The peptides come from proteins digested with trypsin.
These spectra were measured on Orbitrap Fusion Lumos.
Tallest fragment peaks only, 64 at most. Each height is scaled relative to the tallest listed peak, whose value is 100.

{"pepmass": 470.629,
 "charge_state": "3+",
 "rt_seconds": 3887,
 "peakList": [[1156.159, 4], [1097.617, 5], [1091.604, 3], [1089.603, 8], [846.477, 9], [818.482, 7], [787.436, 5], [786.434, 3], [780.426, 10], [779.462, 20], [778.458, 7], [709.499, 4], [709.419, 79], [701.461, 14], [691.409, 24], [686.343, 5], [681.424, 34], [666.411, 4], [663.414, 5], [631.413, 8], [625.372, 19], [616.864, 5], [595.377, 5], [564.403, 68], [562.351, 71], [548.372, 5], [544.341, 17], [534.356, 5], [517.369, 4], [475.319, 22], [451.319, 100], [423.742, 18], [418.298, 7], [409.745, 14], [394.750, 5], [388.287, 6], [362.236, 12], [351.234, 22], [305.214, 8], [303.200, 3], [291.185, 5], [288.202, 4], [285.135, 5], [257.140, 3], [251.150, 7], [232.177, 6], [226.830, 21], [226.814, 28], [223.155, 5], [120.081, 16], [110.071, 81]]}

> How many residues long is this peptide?
Residue count: 7.

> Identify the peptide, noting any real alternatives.
[TMTpro]-GLSFHIK[TMTpro] (0.99)

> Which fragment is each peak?
* 451.319 = y1 +K[TMTpro]
* 564.403 = y2 +I
* 701.461 = y3 +H
* 351.234 = y3++
* 362.236 = b1 +[TMTpro]-G
* 475.319 = b2 +L
* 562.351 = b3 +S
* 709.419 = b4 +F
* 846.477 = b5 +H
* 423.742 = b5++
* 544.341 = b3-H2O
* 691.409 = b4-H2O
* 534.356 = a3
* 681.424 = a4
* 818.482 = a5
* 223.155 = internal-HI-CO
* 251.150 = internal-HI
* 257.140 = internal-FH-CO
* 285.135 = internal-FH
* 110.071 = imm(H)
* 120.081 = imm(F)
* 305.214 = whole tag

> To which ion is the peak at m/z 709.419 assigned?
Ion: b4. m/z: 709.419. Corresponds to the first 4 residues (GLSF), charge 1+.

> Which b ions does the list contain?
b1, b2, b3, b4 and b5.